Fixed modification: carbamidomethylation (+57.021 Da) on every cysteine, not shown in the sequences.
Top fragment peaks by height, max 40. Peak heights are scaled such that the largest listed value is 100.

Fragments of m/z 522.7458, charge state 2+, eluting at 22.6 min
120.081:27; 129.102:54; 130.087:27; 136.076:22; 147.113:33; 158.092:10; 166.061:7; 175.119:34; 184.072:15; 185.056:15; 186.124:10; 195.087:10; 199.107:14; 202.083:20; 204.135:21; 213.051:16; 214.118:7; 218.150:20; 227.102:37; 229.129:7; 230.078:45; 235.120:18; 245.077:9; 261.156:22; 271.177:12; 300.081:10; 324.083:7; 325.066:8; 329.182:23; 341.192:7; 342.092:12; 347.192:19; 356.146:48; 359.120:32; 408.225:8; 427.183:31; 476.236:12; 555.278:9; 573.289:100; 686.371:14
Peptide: NDEIPEEAK
Assignment confidence: 99%
Close rivals: none
Elemental formula: C43H69N11O19 | Theoretical neutral mass: 1043.4771 Da | Cleavages seen: 7 of 8 | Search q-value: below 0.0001 | Species: Proteus mirabilis | Neutral mass: 1043.477 Da | Stretches of unproven order: N1-D2
Identified fragments: 147.113 y1 +K | 218.150 y2 +A | 347.192 y3 +E | 476.236 y4 +E | 573.289 y5 +P | 686.371 y6 +I | 230.078 b2 +ND | 359.120 b3 +E | 129.102 y1-H2O | 130.087 y1-NH3 | 329.182 y3-H2O | 555.278 y5-H2O | 213.051 b2-NH3 | 342.092 b3-NH3 | 202.083 a2 | 199.107 internal-PE-CO | 227.102 internal-PE | 245.077 internal-DE | 356.146 internal-PEE | 427.183 internal-PEEA

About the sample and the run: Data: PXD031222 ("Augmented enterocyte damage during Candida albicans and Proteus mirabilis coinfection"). Species listed for the study: Candida albicans and Proteus mirabilis HI4320. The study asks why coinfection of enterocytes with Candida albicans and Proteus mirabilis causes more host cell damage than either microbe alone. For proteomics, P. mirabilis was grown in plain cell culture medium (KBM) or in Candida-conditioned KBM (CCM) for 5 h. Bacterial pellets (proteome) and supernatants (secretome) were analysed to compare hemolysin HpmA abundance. Sample details: strain: HI4320; medium: KBM cell culture medium; treatment: none (unconditioned medium); time: 5 h. Protease used: trypsin. Note that the instrument was Q Exactive HF.